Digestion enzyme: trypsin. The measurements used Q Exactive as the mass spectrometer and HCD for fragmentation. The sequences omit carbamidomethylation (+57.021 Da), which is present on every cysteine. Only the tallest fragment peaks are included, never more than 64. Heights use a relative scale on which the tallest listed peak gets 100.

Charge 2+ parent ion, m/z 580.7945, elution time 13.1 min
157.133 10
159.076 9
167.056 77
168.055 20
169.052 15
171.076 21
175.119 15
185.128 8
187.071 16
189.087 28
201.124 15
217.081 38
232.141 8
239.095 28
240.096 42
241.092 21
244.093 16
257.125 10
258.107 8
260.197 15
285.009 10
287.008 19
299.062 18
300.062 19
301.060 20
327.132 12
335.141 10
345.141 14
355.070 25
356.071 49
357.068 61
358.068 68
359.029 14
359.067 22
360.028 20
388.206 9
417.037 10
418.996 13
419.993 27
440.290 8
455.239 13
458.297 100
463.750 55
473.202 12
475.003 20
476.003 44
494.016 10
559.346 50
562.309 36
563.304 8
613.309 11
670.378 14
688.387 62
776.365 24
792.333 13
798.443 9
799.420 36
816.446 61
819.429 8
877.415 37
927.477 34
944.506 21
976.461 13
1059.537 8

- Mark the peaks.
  {"y2 +LK": 260.197, "y4 +PT": 458.297, "y5 +T": 559.346, "y6 +E": 688.387, "y7 +Q": 816.446, "y8 +Q": 944.506, "y9 +D": 1059.537, "b2 +TD": 217.081, "b3 +Q": 345.141, "b4 +Q": 473.202, "y4-H2O": 440.290, "y6-H2O": 670.378, "y7-H2O": 798.443, "y7-NH3": 799.420, "y8-NH3": 927.477, "y8-H2O²⁺": 463.750, "b3-H2O": 327.132, "a2": 189.087}

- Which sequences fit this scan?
    TDQQETPTLK [0.99]